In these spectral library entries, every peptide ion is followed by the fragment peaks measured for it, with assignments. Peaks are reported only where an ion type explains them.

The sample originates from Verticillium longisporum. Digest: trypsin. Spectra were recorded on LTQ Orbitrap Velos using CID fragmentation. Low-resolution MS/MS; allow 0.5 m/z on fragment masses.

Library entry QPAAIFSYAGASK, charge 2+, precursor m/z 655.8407
234.24	2	y2
351.13	10	b4-NH3
464.17	7	b5-NH3
596.41	3	y6
646.93	100	prec-H2O^2
683.27	5	y7
830.50	26	y8
943.54	8	y9
How sure: confident

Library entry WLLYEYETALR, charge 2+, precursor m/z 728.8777
272.28	20	a2
300.13	26	b2
359.39	7	y3
413.32	18	b3
460.44	23	y4
576.27	15	b4
589.48	13	y5
687.21	7	b5-H2O
705.46	27	b5
706.47	6	b5 13C
719.84	17	prec-H2O^2
752.49	40	y6
881.55	34	y7
997.31	14	b7
1044.49	100	y8
1045.66	8	y8 13C
1157.69	96	y9
1282.53	11	b10
How sure: confident

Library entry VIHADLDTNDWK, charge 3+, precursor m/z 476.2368
332.23	52	b3-H2O or y5^2
333.33	100	y2
382.78	66	b7^2
433.32	45	b8^2
448.25	21	y3
536.42	27	b5
547.72	43	b10^2
562.53	43	y4
649.39	29	b6
663.36	47	y5
764.55	20	b7
How sure: confident

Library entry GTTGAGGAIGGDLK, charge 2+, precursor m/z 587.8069
370.26	21	b5-H2O
388.39	12	b5
427.32	10	b6-H2O
432.34	10	y4
489.23	32	y5
499.90	21	y12-H2O^2
508.93	48	y12^2
555.30	14	b8-H2O
578.67	100	prec-H2O^2
602.48	26	y6
668.37	24	b9-H2O
686.46	14	b9
730.47	23	y8
787.36	66	y9
858.59	15	y10
915.42	33	b12 or y11
How sure: confident